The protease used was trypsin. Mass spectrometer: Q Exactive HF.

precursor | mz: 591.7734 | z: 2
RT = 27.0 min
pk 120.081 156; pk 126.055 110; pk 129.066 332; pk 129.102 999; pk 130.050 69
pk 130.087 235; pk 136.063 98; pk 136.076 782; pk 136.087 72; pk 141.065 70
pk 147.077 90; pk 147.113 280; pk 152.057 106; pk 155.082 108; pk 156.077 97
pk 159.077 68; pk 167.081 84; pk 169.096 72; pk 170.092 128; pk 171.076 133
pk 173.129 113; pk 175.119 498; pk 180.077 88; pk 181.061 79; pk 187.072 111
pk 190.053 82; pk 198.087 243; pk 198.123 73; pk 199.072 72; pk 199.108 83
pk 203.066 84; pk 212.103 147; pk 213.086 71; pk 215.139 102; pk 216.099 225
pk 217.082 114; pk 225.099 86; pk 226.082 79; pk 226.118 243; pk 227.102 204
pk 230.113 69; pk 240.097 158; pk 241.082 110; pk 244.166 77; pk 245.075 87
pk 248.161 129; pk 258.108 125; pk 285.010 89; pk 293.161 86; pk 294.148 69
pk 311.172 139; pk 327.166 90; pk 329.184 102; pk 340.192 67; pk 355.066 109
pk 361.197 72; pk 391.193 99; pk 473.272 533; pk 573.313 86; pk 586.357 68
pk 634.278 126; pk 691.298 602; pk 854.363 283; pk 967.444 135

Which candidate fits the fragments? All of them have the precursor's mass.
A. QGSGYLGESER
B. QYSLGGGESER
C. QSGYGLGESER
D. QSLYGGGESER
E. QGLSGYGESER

The answer is D.

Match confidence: 0.99
Assignments:
immonium Y: 136.08
y(7): 691.30
y(1): 175.12
y(8): 854.36
b(2)-H2O: 198.09
b(2): 216.10
b(3)-H2O: 311.17
y(9): 967.44
y(6): 634.28
b(3): 329.18
y(3): 391.19
b(2)-NH3: 199.07